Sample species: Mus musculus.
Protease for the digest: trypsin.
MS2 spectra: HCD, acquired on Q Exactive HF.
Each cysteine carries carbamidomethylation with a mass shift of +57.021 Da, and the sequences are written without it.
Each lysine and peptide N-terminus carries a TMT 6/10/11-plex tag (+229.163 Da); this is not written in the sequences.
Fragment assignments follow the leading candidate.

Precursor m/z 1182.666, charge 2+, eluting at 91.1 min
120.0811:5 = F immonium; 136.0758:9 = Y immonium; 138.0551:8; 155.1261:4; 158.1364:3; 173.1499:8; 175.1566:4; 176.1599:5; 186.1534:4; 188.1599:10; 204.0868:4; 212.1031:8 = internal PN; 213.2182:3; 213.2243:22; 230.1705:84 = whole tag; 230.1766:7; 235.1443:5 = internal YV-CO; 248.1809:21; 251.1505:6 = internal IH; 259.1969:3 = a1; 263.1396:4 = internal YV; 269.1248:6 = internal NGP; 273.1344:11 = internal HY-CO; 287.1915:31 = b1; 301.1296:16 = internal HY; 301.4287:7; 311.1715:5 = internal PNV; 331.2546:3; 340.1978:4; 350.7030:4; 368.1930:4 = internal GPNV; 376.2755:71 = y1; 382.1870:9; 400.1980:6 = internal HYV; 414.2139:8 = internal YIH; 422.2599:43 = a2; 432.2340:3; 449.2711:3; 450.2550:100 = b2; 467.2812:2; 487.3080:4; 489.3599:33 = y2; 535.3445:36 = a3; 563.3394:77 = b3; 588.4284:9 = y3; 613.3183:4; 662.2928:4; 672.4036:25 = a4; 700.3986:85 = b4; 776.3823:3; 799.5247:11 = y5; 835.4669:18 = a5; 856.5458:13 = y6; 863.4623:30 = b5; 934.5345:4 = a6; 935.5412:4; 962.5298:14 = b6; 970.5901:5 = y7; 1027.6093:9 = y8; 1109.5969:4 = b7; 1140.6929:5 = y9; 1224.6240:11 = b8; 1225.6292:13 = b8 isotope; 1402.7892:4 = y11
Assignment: GYIHYVFDLGNGPNVIK
Probability: 99%
Modifications: only the fixed ones; Formula: C106[13C]8H172N24[15N]2O28; Monoisotopic mass: 2363.3043 Da; Matched intensity: 84%; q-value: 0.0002; Precursor neutral mass: 2363.317 Da; Residues whose order the peaks leave open: P13-N14